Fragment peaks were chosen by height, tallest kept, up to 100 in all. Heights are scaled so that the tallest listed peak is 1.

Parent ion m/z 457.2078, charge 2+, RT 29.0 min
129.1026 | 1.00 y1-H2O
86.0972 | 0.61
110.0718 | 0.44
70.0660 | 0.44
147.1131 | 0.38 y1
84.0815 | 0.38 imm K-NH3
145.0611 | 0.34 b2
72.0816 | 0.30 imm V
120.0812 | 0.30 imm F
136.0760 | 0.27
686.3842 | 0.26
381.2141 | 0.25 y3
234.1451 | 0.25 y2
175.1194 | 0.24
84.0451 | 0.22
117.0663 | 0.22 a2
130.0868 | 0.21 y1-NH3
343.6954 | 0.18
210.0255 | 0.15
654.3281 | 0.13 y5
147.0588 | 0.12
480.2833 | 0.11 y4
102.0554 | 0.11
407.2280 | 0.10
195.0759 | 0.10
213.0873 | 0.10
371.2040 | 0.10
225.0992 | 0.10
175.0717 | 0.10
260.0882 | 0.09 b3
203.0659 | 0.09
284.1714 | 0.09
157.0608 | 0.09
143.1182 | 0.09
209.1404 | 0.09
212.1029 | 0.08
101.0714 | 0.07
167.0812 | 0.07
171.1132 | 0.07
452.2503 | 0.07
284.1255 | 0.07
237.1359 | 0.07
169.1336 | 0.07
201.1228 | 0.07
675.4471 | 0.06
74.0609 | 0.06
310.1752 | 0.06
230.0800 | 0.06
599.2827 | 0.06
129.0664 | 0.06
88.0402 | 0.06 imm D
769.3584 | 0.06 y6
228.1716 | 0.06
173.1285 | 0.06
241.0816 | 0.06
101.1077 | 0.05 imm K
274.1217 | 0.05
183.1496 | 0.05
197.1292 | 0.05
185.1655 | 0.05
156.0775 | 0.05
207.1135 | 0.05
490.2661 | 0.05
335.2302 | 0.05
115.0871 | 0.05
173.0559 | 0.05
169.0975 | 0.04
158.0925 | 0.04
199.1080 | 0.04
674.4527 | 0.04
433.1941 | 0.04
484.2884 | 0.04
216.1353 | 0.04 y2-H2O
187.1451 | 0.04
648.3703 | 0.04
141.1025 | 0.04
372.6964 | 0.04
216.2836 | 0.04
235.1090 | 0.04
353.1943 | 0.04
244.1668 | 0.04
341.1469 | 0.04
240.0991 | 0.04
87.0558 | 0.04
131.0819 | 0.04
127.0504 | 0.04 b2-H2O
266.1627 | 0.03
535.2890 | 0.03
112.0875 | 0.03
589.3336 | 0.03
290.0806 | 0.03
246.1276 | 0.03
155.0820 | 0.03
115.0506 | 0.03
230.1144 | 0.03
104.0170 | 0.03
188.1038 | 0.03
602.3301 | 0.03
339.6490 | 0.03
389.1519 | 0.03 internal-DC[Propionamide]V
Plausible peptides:
#1 SGDC[Propionamide]VFSK: strong
Modified residues: propionamide on C4; Calculated monoisotopic mass: 912.4011 Da; Explained intensity: 38%; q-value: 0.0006; Source protein: Uncharacterized protein (Esi_0069_0028, D8LRL0); Residues: 157-164; Measured neutral mass: 912.401 Da; Order not shown by the fragments: S1-G2

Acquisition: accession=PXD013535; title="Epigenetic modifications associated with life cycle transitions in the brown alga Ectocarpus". In terms of species, the sample is from Ectocarpus siliculosus. Sample conditions: strain: Ec32; material: histones from isolated nuclei; extract: acid-extracted histones, SDS-PAGE gel band, protease digest. Proteins were proteolysed with trypsin. Which instrument and fragmentation? Q Exactive HF-X and HCD.